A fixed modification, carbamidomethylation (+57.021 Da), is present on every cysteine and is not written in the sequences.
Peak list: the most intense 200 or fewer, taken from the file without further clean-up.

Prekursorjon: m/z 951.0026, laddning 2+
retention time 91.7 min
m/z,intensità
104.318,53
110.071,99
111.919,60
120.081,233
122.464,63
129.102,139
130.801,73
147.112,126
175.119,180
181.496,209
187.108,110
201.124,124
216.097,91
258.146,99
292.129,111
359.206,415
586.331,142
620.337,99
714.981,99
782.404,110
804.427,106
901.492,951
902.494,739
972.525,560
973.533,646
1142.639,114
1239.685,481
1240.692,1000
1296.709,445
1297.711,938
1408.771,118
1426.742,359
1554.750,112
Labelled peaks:
m/z 175.119: y1
m/z 359.206: y3
m/z 586.331: y5
m/z 804.427: y7
m/z 901.492: y8
m/z 972.525: y9
m/z 1142.639: y11
m/z 1239.685: y12
m/z 620.337: y12^2
m/z 1296.709: y13
m/z 201.124: b2
m/z 292.129: internal-SFG
m/z 120.081: imm F
m/z 902.494: y8+i
m/z 973.533: y9+i
Best candidate: ISFGAEGPGLAPAFNIPSR (prob. 50%); alternatively LSFGAEGPGLAPAFNIPSR (prob. 50%)
The sequence fits with Ile and with Leu.

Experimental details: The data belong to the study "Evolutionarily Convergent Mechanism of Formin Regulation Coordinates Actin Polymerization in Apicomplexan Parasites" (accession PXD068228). Organism(s): Toxoplasma gondii ME49. Recorded for this sample: strain: ME49; extract: in-gel tryptic digest. Digestion protease: trypsin. The data come from Orbitrap Eclipse.